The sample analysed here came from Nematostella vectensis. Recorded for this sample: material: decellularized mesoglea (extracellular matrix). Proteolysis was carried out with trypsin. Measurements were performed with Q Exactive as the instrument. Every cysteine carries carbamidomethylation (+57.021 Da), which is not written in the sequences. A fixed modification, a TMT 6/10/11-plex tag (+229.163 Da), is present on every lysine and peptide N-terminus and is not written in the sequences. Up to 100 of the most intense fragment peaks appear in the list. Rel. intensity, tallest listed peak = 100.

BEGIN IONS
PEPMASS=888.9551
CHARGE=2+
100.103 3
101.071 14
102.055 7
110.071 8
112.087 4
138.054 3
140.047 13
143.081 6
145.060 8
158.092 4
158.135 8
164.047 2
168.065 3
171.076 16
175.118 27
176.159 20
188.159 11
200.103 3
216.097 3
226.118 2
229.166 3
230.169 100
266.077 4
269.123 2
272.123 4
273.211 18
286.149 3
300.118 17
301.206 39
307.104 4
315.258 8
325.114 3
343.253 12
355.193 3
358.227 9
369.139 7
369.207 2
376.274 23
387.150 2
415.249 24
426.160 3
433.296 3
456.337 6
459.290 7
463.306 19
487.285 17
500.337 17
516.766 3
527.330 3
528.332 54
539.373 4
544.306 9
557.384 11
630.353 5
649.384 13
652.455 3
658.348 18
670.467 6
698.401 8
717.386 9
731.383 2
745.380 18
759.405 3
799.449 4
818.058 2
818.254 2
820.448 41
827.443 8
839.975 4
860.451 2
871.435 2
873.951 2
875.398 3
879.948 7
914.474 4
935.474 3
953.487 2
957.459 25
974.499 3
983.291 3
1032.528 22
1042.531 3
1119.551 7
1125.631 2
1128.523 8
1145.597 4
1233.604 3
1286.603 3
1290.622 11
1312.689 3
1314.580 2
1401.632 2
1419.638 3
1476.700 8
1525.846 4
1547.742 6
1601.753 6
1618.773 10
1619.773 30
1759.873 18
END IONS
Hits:
1. AWGNSPDGNWSK 99%
Mods: only the fixed ones
Formula: C74[13C]8H119N19[15N]2O23
Theoretical neutral mass: 1775.8997 Da
Share of listed intensity explained: 47%
Bonds covered: 10 of 11
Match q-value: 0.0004
Protein: NADH dehydrogenase [ubiquinone] 1 beta subcomplex subunit 10 (NEMVEDRAFT_v1g210238, A7SCQ9)
Protein positions: 87-98
Organism: Nematostella vectensis
Residues whose order the peaks leave open: G8-N9
Assigned peaks: [(230.169, "whole tag"), (273.211, "a1+"), (300.118, "SPD internal"), (301.206, "b1+"), (376.274, "y1+"), (459.290, "a2+"), (463.306, "y2+"), (487.285, "b2+"), (516.766, "y7++"), (544.306, "b3+"), (630.353, "a4+"), (649.384, "y3+"), (658.348, "b4+"), (717.386, "a5+"), (745.380, "b5+"), (820.448, "y5+"), (879.948, "parent-H2O++"), (935.474, "y6+"), (957.459, "b7+"), (1032.528, "y7+"), (1119.551, "y8+"), (1128.523, "b9+"), (1233.604, "y9+"), (1290.622, "y10+"), (1401.632, "b11+"), (1476.700, "y11+")]